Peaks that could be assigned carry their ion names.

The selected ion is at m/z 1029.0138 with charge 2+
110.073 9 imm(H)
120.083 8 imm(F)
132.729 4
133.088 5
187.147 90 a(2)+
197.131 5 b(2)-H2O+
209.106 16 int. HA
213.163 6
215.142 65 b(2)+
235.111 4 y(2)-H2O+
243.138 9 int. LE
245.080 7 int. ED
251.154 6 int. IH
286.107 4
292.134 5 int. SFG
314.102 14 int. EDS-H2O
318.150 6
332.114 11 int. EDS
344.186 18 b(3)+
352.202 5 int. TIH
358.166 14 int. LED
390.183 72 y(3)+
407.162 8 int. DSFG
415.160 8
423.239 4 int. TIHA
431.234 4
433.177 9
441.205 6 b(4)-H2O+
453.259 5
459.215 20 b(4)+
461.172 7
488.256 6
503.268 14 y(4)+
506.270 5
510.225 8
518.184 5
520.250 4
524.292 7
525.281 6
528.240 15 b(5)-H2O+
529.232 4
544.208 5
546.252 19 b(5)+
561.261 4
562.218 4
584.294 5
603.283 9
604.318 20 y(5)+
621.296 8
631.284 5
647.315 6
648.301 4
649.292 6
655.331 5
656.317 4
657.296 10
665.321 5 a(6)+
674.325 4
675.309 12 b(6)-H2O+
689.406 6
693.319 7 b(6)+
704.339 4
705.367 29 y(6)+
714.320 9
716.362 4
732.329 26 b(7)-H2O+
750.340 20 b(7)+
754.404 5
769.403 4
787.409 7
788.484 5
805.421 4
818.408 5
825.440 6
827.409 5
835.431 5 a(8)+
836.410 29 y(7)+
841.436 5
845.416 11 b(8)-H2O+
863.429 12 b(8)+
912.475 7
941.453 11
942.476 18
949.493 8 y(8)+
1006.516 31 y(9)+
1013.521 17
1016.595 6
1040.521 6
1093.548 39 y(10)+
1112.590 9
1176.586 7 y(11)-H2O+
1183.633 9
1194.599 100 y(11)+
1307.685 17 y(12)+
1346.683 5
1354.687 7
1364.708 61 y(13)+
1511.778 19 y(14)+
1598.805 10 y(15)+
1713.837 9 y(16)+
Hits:
* TLEDSFGITSGLMTTIHAY	confident, 99%
Modified residues: none
Molecular formula: C91H141N21O31S
Matched intensity: 73%
Bonds covered: 15 of 18
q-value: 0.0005
Species: Brochothrix thermosphacta
Precursor neutral mass: 2056.013 Da
Specificity: one end was not made by the enzyme
Residues the ladder does not order: T1-L2, H17-Y19

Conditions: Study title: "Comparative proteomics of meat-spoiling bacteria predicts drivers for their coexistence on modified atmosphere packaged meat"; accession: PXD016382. Proteins were subjected to digestion with trypsin. MS2 spectra: HCD, acquired on Q Exactive HF-X.